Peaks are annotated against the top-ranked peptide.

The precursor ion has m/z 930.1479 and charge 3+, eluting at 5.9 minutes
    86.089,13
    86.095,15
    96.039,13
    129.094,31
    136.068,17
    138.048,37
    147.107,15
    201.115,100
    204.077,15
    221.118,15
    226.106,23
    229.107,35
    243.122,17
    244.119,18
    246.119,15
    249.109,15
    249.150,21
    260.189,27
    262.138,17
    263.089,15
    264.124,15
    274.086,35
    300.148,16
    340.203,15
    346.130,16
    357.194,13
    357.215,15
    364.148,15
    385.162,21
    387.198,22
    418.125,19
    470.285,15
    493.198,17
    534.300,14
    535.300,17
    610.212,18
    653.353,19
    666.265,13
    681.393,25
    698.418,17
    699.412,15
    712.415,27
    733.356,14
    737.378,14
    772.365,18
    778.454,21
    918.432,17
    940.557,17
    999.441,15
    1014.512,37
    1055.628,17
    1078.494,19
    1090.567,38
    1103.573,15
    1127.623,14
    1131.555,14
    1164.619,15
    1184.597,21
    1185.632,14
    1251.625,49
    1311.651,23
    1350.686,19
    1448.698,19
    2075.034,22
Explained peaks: no assignments
Plausible peptides: unknown

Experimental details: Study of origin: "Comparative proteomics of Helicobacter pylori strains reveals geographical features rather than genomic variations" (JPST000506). Experimental condition: organism: Helicobacter pylori. The protein sample was treated with trypsin for digestion.